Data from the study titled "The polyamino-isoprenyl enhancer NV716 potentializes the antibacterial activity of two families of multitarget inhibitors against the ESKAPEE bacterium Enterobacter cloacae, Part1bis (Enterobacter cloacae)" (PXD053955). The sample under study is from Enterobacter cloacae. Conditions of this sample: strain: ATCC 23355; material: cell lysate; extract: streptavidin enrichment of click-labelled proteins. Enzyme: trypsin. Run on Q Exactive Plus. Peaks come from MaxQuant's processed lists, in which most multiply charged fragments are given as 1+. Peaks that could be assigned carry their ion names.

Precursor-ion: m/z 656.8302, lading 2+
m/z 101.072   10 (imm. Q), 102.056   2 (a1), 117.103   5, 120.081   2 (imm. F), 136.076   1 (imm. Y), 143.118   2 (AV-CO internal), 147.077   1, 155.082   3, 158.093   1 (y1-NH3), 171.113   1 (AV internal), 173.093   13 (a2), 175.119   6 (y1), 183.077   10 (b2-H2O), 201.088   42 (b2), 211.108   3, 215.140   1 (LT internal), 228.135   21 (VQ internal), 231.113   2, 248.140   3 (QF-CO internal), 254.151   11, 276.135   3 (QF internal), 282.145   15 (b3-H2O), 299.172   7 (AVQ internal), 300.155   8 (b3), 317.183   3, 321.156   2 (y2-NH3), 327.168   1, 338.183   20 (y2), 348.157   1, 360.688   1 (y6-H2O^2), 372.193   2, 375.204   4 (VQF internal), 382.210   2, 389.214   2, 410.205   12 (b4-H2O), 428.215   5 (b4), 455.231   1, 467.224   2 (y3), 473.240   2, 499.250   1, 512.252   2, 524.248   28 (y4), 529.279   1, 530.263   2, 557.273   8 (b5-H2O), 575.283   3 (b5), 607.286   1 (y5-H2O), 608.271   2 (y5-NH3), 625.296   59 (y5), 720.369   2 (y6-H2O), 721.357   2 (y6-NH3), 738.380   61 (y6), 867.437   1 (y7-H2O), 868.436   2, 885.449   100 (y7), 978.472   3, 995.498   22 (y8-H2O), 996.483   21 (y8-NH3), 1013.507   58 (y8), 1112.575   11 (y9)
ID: EAVQFLTGEYR
Estimated confidence: secure, 99%
Next best: none
Theoretical neutral mass: 1311.6459 Da | Intensity explained: 92% | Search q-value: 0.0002 | Protein: Thymidine phosphorylase (deoA, A0A156Q694) | Organism: Enterobacter cloacae | Observed mass: 1311.646 Da | Residues the ladder does not order: E1-A2